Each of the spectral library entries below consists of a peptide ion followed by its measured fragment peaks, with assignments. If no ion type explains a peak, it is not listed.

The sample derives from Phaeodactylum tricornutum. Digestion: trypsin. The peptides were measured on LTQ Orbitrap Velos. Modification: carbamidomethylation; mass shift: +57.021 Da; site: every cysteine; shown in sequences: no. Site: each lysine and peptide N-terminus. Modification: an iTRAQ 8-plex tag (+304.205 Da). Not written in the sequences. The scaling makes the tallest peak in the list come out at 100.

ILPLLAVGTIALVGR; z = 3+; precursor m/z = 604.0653
```text
741.515(100) b4
531.378(95) b2
786.482(90) y8
515.329(46) y5
418.294(41) b1
925.635(38) b6
885.551(30) y9
854.599(29) b5
956.587(25) y10
729.461(23) y7
444.292(19) y4
628.415(19) y6
768.472(16) y8-H2O
232.141(11) y2
938.577(10) y10-H2O
331.209(10) y3
324.229(9) internal LPL
867.544(9) y9-H2O
1069.671(9) y11
211.144(9) internal LP
305.211(8) cleaved tag
183.149(8) internal LP-CO
143.118(8) internal AV-CO
713.517(7) a4
175.119(7) y1
185.128(7) internal LA
1164.770(6) b9-H2O
343.198(5) internal GTIA
1051.660(5) y11-H2O
171.113(4) internal AV
157.133(4) internal LA-CO
395.263(4) internal PLLA
314.184(4) y3-NH3
254.149(3) internal GTI-H2O
1024.707(3) b7
158.093(3) y1-NH3
1183.776(3) b9 iso1
390.297(3) a1
159.076(2) internal GT
240.134(2) internal VGT-H2O
286.176(2) internal TIA
384.737(2) y8-H2O^2
272.159(2) internal GTI
1182.780(2) b9
258.146(2) internal VGT
```
Chance of being right: 0.99